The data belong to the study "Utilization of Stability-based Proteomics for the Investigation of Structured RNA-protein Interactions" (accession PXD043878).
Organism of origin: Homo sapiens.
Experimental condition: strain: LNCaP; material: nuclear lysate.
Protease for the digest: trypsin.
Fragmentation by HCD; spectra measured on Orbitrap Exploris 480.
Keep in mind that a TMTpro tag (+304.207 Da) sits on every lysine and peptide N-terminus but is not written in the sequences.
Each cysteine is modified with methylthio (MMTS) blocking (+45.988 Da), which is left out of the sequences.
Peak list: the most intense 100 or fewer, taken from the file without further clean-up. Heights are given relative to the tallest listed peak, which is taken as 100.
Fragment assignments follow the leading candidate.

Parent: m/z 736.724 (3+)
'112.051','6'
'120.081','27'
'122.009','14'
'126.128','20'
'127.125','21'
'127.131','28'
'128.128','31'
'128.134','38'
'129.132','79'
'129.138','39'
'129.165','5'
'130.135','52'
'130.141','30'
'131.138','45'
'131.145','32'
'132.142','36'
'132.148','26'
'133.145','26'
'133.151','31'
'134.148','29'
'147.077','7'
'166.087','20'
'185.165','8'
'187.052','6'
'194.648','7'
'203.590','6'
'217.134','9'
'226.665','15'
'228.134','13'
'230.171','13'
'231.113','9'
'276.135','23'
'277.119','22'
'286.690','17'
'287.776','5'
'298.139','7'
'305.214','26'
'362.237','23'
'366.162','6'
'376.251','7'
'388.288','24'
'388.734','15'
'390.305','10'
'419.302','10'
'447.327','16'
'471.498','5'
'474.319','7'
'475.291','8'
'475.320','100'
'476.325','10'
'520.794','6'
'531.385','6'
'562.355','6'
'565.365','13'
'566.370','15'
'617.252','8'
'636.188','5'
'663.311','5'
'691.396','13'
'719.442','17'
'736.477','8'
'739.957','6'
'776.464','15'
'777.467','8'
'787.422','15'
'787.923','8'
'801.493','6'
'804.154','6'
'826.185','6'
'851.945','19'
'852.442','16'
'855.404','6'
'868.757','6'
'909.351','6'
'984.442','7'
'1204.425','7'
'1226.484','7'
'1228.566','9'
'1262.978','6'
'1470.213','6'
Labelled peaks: 120.081: imm. F, 126.128: reporter, 127.125: reporter, 127.131: reporter, 128.128: reporter, 128.134: reporter, 129.132: reporter, 129.138: reporter, 130.135: reporter, 130.141: reporter, 131.138: reporter, 131.145: reporter, 132.142: reporter, 132.148: reporter, 133.145: reporter, 133.151: reporter, 134.148: reporter, 166.087: y1, 276.135: y2-H2O, 277.119: y2-NH3, 305.214: cleaved tag, 362.237: b1, 447.327: a2, 475.320: b2, 476.325: b2 isotope, 691.396: internal-KEE, 719.442: b4, 776.464: b5, 777.467: b5 isotope, 787.422: b9 2+, 787.923: b9 2+ isotope, 851.945: b10 2+, 852.442: b10 2+ isotope
Suggested sequence: GLPFGCSKEEIVQF - 99%
PTMs: only the fixed ones; Molecular formula: C88[13C]14H160N18[15N]4O27S2; Calculated mass: 2207.1616 Da; Intensity explained: 70%; Bonds covered: 7 of 13; Observed mass: 2207.150 Da